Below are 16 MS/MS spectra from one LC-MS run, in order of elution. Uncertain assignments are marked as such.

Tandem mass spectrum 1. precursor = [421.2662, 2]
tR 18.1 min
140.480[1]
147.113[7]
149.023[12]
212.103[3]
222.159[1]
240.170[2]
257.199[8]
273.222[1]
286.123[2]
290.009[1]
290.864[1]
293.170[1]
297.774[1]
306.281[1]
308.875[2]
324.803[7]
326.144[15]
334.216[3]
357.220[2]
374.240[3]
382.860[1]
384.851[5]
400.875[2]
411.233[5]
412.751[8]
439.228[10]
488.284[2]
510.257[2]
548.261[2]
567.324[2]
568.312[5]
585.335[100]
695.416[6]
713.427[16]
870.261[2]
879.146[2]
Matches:
1) KKPNNIK: very likely, 95%
Annotated peaks:
y1	147.113
y3	374.240
y4	488.284
y5	585.335
y5(2+)	293.170
y6	713.427
y6(2+)	357.220
b2	257.199
b6	695.416
y5-NH3	568.312
b2-NH3	240.170
precursor-NH3(2+)	412.751
PN internal	212.103
PNN internal	326.144
PNNI internal	439.228

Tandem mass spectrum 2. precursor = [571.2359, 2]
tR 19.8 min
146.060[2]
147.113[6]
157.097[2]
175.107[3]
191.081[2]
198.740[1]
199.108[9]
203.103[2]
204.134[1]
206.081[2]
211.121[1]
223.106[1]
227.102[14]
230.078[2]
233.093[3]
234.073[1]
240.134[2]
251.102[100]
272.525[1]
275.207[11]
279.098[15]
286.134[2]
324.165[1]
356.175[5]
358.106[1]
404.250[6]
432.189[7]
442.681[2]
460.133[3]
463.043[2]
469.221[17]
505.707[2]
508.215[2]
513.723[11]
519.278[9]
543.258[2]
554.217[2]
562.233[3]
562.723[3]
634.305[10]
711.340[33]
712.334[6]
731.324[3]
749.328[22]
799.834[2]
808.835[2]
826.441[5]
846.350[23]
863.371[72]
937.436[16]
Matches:
1) DYNDDDEKK: near certain, 99%
Annotated peaks:
y1	147.113
y2	275.207
y3	404.250
y4	519.278
y5	634.305
y6	749.328
y7	863.371
y7(2+)	432.189
y8(2+)	513.723
b2	279.098
y6-H2O	731.324
y7-NH3	846.350
a2	251.102
precursor-H2O(2+)	562.233
precursor-NH3(2+)	562.723
ND internal	230.078
NDDD internal	460.133

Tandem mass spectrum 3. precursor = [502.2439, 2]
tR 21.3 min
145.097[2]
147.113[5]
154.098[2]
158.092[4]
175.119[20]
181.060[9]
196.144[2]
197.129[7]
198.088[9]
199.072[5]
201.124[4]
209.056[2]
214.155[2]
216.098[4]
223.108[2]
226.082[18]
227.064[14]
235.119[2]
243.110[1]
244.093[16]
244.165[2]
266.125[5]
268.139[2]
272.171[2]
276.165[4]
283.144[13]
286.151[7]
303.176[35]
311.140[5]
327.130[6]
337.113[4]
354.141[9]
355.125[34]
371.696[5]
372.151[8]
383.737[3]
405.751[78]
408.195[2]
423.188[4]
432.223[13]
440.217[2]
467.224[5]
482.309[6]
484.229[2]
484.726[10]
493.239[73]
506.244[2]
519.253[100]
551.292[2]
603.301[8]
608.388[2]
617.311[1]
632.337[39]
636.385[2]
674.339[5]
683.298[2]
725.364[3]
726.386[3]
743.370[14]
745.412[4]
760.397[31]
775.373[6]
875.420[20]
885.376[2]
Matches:
1) QDQISEQR: near certain, 99%
Annotated peaks:
y1	175.119
y2	303.176
y3	432.223
y4	519.253
y5	632.337
y6	760.397
y7	875.420
b2	244.093
b3	372.151
y1-NH3	158.092
y2-NH3	286.151
y6-NH3	743.370
y6-H2O(2+)	371.696
b2-H2O	226.082
b2-NH3	227.064
b3-H2O	354.141
b3-NH3	355.125
b4-H2O	467.224
b6-H2O	683.298
a2	216.098
precursor-H2O(2+)	493.239
IS internal	201.124

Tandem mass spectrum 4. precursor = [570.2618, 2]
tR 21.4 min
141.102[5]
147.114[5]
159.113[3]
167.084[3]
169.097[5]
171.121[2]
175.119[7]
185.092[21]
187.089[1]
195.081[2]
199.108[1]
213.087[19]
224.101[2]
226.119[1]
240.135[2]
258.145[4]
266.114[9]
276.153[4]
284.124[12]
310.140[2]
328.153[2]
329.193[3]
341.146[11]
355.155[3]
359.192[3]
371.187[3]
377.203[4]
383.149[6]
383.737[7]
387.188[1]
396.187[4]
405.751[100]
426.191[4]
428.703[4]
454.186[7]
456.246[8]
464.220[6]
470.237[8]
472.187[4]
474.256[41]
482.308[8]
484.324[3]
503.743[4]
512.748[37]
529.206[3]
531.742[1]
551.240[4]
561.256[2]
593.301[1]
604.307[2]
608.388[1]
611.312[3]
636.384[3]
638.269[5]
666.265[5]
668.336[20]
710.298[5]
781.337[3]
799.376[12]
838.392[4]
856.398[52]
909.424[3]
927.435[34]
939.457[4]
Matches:
1) DPAGMGHPTEK: near certain, 99%
Annotated peaks:
y1	147.114
y2	276.153
y3	377.203
y4	474.256
y5	611.312
y6	668.336
y7	799.376
y8	856.398
y8(2+)	428.703
y9	927.435
y9(2+)	464.220
y10(2+)	512.748
b2	213.087
b3	284.124
b4	341.146
b5	472.187
b6	529.206
b7	666.265
y2-H2O	258.145
y3-H2O	359.192
y4-H2O	456.246
y5-H2O	593.301
y8-H2O	838.392
y9-H2O	909.424
y10-H2O(2+)	503.743
b3-H2O	266.114
a2	185.092
a7	638.269
precursor-H2O(2+)	561.256
PA-CO internal	141.102
PA internal	169.097
PT internal	199.108
PAG internal	226.119
GMGH internal	383.149
PAGMGH internal	551.240

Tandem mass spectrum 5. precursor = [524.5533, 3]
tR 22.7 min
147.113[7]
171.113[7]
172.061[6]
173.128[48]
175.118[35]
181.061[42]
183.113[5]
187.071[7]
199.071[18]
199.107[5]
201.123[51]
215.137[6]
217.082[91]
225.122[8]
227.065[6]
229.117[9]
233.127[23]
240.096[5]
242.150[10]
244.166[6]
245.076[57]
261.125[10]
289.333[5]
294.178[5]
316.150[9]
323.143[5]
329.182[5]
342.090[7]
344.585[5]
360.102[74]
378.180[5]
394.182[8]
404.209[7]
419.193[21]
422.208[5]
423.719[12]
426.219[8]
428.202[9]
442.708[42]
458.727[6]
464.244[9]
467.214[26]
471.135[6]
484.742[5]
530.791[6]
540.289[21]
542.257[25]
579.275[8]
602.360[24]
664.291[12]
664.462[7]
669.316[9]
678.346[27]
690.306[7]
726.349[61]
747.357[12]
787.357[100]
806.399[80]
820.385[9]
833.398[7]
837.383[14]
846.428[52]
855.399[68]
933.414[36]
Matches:
1) DEDEDIEGEGHQAK: near certain, 99%
Annotated peaks:
y1	147.113
y5	540.289
y7	726.349
y8	855.399
y8(2+)	428.202
y9(2+)	484.742
y10(2+)	542.257
y12(2+)	664.291
b2	245.076
b3	360.102
y2-NH3	201.123
y3-NH3	329.182
y8-H2O	837.383
y8-H2O(2+)	419.193
b2-H2O	227.065
b3-H2O	342.090
b4-H2O	471.135
a2	217.082
EG internal	187.071
DI internal	229.117
GHQA internal	394.182

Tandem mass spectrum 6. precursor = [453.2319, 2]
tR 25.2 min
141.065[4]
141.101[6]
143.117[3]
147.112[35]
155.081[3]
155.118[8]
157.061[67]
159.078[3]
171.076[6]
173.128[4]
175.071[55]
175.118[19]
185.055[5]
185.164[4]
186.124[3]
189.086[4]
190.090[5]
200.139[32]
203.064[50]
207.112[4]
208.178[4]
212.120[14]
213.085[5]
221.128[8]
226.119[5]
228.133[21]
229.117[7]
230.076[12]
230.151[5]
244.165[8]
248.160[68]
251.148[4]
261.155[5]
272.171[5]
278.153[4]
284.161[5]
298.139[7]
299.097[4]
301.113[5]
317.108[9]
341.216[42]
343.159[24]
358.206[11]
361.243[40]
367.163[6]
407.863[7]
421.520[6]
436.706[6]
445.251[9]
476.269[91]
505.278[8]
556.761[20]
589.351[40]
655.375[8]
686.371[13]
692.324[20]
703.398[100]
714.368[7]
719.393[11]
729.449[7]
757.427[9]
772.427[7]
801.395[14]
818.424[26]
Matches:
1) SDNIDLTK: near certain, 99%
Annotated peaks:
y1	147.112
y2	248.160
y3	361.243
y4	476.269
y5	589.351
y6	703.398
y7	818.424
b2	203.064
b3	317.108
y2-H2O	230.151
y6-NH3	686.371
y7-NH3	801.395
b2-H2O	185.055
b3-H2O	299.097
a2	175.071
NI-CO internal	200.139
NI internal	228.133
ID internal	229.117
DN internal	230.076
DNI internal	343.159

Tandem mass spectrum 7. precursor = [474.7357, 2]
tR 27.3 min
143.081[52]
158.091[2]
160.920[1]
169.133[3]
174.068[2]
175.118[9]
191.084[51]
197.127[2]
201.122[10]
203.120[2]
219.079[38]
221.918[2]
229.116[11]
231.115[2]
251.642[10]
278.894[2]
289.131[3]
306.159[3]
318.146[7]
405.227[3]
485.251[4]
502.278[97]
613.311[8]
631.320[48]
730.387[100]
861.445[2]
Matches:
1) SMVEPVMR: near certain, 99%
Annotated peaks:
y1	175.118
y2	306.159
y3	405.227
y4	502.278
y4(2+)	251.642
y5	631.320
y6	730.387
b2	219.079
b3	318.146
y1-NH3	158.091
y2-NH3	289.131
y4-NH3	485.251
y5-H2O	613.311
a2	191.084
PV-CO internal	169.133
PV internal	197.127
VE-CO internal	201.122
MV-CO internal	203.120
VE internal	229.116
MV internal	231.115

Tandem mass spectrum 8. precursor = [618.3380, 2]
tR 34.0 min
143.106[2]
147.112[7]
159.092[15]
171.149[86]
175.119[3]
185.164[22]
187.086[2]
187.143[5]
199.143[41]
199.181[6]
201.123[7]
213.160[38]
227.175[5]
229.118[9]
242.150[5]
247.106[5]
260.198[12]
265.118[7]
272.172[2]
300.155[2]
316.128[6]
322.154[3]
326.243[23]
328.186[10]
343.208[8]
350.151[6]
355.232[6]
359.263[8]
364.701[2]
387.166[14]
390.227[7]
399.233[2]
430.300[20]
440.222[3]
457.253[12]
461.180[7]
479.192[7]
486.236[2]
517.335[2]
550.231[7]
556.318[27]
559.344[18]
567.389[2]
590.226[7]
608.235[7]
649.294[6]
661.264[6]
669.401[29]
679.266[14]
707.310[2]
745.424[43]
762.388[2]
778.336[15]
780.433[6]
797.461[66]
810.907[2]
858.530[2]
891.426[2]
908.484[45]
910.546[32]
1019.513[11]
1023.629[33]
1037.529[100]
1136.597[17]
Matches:
1) VVEYWEAVLK: near certain, 99%
Annotated peaks:
y1	147.112
y2	260.198
y3	359.263
y4	430.300
y5	559.344
y6	745.424
y7	908.484
y8	1037.529
y9	1136.597
b2	199.143
b3	328.186
y6-NH3(2+)	364.701
y8-H2O	1019.513
a2	171.149
VE-CO internal	201.123
VE internal	229.118
EAV internal	300.155
WE internal	316.128
YW-CO internal	322.154
YW internal	350.151
WEA internal	387.166
EYW-H2O internal	461.180
EYW internal	479.192
WEAV internal	486.236
YWEA internal	550.231
EYWE internal	608.235
imm(W)	159.092
Another precursor seems to contribute: IVLIQIVNPAR (2+, m/z 618.39): y1 175.119, b2 213.160, b3 326.243, y3 343.208, y4 457.253, y5 556.318, b5 567.389, y6 669.401, y7 797.461, y8 910.546, y9 1023.629

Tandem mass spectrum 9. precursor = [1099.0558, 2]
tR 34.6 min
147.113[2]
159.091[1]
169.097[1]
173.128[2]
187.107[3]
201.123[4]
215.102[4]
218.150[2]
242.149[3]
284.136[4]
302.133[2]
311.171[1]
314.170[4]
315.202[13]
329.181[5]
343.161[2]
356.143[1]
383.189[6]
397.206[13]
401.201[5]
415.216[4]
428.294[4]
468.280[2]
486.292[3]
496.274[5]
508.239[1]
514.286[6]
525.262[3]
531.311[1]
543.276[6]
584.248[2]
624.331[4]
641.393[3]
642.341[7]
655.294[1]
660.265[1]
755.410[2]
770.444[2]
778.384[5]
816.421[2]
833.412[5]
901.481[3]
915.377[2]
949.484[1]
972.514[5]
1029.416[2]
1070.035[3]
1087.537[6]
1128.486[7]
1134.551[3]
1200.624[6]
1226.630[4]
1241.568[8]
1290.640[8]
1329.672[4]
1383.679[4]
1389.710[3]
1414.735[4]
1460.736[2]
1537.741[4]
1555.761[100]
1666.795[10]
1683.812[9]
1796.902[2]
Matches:
1) VDVSLQPEELDAMENVLPAK: near certain, 99%
Annotated peaks:
y1	147.113
y2	218.150
y3	315.202
y6	641.393
y7	770.444
y8	901.481
y9	972.514
y10	1087.537
y11	1200.624
y12	1329.672
y14	1555.761
y14(2+)	778.384
y15	1683.812
y16	1796.902
b2	215.102
b3	314.170
b4	401.201
b5	514.286
b6	642.341
y2-NH3	201.123
y14-H2O	1537.741
y15-NH3	1666.795
y15-H2O(2+)	833.412
b4-H2O	383.189
b5-H2O	496.274
b6-H2O	624.331
a2	187.107
a5	486.292
PA internal	169.097
LQ internal	242.149
DVS internal	302.133
SLQ-H2O internal	311.171
SLQ internal	329.181
ENV internal	343.161
PEE internal	356.143
DVSL internal	415.216
PEELDA internal	655.294

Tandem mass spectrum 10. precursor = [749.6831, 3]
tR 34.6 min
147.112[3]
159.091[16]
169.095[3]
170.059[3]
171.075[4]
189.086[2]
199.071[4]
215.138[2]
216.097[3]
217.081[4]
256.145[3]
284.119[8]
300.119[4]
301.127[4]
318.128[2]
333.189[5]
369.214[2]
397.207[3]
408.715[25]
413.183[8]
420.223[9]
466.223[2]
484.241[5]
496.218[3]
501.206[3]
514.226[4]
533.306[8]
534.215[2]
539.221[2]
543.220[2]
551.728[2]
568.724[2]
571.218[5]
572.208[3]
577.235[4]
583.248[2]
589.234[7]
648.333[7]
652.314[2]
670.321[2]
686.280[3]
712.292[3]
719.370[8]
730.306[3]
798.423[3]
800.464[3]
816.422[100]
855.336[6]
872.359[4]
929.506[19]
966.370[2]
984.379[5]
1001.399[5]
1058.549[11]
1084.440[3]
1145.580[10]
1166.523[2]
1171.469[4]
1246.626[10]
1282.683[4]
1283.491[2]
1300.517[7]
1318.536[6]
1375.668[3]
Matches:
1) WNSNSPWETSELPADLSWK: near certain, 99%
Annotated peaks:
y1	147.112
y2	333.189
y3	420.223
y4	533.306
y5	648.333
y6	719.370
y7	816.422
y7(2+)	408.715
y8	929.506
y9	1058.549
y10	1145.580
y11	1246.626
y12	1375.668
b2	301.127
b5	589.234
b6	686.280
b7	872.359
b8	1001.399
b11	1318.536
b5-H2O	571.218
b5-NH3	572.208
b7-NH3	855.336
b8-NH3	984.379
b9-H2O	1084.440
b10-H2O	1171.469
b11-H2O	1300.517
PA internal	169.095
TS-H2O internal	171.075
TS internal	189.086
SE-H2O internal	199.071
SE internal	217.081
ETS-H2O internal	300.119
ETS internal	318.128
LPAD internal	397.207
PWE internal	413.183
PADLS internal	484.241
PWET internal	514.226
PADLSW internal	670.321
PWETSE internal	730.306
imm(W)	159.091

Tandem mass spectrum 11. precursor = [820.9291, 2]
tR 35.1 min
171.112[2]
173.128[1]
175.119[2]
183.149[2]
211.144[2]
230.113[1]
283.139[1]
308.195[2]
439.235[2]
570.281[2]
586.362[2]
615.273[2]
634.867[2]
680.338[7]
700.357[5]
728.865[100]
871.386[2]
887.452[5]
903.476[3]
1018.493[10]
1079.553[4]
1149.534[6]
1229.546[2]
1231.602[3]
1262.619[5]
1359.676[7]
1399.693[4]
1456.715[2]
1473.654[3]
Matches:
1) AIPPLMMGEDVLGAAR: near certain, 99%
Annotated peaks:
y1	175.119
y6	586.362
y9	887.452
y10	1018.493
y11	1149.534
y12	1262.619
y13	1359.676
y13(2+)	680.338
y14	1456.715
y14(2+)	728.865
LG internal	171.112
IP-CO internal	183.149
IP internal	211.144
IPP internal	308.195
PPLM internal	439.235

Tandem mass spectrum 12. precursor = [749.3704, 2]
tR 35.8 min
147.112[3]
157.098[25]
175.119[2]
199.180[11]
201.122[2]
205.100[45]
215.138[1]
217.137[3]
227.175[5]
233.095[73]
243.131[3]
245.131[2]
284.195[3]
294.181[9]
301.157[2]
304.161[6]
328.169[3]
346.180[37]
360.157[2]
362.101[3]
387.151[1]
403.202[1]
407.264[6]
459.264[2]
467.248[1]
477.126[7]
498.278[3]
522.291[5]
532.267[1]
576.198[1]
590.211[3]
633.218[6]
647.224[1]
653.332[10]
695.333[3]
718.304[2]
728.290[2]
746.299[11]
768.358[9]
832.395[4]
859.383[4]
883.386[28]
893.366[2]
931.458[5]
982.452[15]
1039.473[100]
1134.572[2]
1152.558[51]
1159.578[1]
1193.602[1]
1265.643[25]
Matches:
1) TMLLGVDDMDIFK: near certain, 99%
Annotated peaks:
y1	147.112
y2	294.181
y3	407.264
y4	522.291
y5	653.332
y6	768.358
y7	883.386
y8	982.452
y9	1039.473
y10	1152.558
y11	1265.643
b2	233.095
b3	346.180
b4	459.264
b3-H2O	328.169
b5-H2O	498.278
a2	205.100
GV internal	157.098
LL-CO internal	199.180
ML-CO internal	217.137
LL internal	227.175
ML internal	245.131
LLG internal	284.195
MDI internal	360.157
DDM internal	362.101
GVDD internal	387.151
DDMD internal	477.126

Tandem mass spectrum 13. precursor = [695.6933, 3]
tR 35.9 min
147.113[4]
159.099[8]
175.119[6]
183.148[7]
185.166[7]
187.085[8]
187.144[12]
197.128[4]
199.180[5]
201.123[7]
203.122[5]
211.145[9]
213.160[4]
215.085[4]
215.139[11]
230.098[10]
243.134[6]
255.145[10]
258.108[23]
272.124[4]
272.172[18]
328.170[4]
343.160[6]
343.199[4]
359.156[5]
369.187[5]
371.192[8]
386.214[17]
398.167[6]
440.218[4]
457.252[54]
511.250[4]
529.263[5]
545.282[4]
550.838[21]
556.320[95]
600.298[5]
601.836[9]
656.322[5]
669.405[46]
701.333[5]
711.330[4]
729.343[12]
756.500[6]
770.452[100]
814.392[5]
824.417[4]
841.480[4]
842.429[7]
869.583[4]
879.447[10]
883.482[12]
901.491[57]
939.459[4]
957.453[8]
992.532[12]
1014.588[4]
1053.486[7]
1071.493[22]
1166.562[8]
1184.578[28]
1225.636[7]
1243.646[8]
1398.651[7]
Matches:
1) AGELSAAEIDNLMTIVANPR: near certain, 99%
Annotated peaks:
y1	175.119
y2	272.172
y3	386.214
y4	457.252
y5	556.320
y6	669.405
y7	770.452
y8	901.491
y9	1014.588
y11	1243.646
b3	258.108
b4	371.192
b6	529.263
b7	600.298
b8	729.343
b9	842.429
b10	957.453
b11	1071.493
b12	1184.578
y2-NH3	255.145
y3-NH3	369.187
y8-H2O	883.482
y11-H2O	1225.636
b5-H2O	440.218
b6-H2O	511.250
b8-H2O	711.330
b9-H2O	824.417
b11-H2O	1053.486
b12-H2O	1166.562
b14-H2O	1398.651
a4	343.199
IV-CO internal	185.166
TI-CO internal	187.144
TI-H2O internal	197.128
LS internal	201.123
IV internal	213.160
TI internal	215.139
EL internal	243.134
AAE internal	272.124
IDN internal	343.160
SAAE internal	359.156

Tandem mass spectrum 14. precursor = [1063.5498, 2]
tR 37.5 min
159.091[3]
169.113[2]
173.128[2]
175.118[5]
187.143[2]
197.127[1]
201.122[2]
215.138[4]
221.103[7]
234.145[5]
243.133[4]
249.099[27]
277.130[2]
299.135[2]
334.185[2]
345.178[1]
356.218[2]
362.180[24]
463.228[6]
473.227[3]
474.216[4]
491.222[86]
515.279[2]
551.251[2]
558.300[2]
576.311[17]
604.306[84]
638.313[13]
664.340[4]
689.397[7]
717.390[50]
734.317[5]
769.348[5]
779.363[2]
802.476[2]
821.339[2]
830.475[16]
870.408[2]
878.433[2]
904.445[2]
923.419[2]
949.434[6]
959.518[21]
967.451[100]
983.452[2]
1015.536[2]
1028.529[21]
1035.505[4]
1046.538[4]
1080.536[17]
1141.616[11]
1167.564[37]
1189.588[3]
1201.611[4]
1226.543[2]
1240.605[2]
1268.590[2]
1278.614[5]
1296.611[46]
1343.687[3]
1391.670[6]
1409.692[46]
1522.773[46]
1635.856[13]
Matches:
1) (pyro)-QHLEILLESIPTMFQESK: near certain, 99%
Annotated peaks:
y2	234.145
y5	638.313
y6	769.348
y7	870.408
y8	967.451
y9	1080.536
y10	1167.564
y11	1296.611
y12	1409.692
y13	1522.773
b2	249.099
b3	362.180
b4	491.222
b5	604.306
b6	717.390
b7	830.475
b8	959.518
b9	1046.538
b14	1635.856
y3-H2O	345.178
y4-H2O	473.227
y4-NH3	474.216
y8-H2O	949.434
y11-H2O	1278.614
y12-H2O	1391.670
b9-H2O	1028.529
b10-H2O	1141.616
a2	221.103
a3	334.185
a4	463.228
a5	576.311
a6	689.397
a7	802.476
SI-CO internal	173.128
SI internal	201.122
LE-CO internal	215.138
LE internal	243.133
LEI internal	356.218
PTMFQE internal	734.317

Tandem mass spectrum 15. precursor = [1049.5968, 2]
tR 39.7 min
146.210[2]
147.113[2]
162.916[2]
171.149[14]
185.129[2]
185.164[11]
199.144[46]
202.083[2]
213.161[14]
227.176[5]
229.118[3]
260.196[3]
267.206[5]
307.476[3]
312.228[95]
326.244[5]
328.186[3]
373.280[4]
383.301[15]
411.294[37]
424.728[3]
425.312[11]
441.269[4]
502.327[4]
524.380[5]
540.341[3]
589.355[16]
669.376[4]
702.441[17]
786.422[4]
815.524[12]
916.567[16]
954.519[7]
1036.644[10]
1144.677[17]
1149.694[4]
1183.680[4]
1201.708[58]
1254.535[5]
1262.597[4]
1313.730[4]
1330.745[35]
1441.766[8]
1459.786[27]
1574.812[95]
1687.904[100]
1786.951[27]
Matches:
1) VVLVIDEEGVETLLSELLK: near certain, 99%
Annotated peaks:
y1	147.113
y2	260.196
y3	373.280
y4	502.327
y5	589.355
y6	702.441
y7	815.524
y8	916.567
y10	1144.677
y11	1201.708
y12	1330.745
y13	1459.786
y14	1574.812
y15	1687.904
y16	1786.951
b2	199.144
b3	312.228
b4	411.294
b5	524.380
b9	954.519
y11-H2O	1183.680
y12-NH3	1313.730
y13-H2O	1441.766
a2	171.149
a4	383.301
VL-CO internal	185.164
VL internal	213.161
LL internal	227.176
ID internal	229.118
LVI internal	326.244
VID internal	328.186
VLVI internal	425.312
LVID internal	441.269

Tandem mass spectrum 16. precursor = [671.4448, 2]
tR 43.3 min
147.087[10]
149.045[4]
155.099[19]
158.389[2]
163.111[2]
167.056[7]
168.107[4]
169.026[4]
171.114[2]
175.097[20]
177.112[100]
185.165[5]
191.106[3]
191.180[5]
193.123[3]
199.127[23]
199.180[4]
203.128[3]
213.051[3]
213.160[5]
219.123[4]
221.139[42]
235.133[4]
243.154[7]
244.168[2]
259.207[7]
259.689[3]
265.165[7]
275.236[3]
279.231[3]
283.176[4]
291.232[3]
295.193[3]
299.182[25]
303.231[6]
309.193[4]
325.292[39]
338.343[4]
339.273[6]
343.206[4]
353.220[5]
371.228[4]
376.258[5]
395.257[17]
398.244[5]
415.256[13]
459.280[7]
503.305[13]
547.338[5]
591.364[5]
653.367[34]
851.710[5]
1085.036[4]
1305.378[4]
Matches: unknown

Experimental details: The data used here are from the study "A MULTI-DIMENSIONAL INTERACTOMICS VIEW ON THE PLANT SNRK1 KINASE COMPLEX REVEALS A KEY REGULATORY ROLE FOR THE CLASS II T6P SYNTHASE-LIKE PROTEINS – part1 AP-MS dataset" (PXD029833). The sample was taken from Arabidopsis thaliana. GSrhino tag affinity purification on IgG magnetic beads from total protein extracts (some with DSP cross-linking or digitonin, or TAP), on-bead or in-solution Trypsin/Lys-C digestion, label-free LC-MS/MS on LTQ Orbitrap Velos or Q Exactive. Enzymatic digestion was performed using trypsin.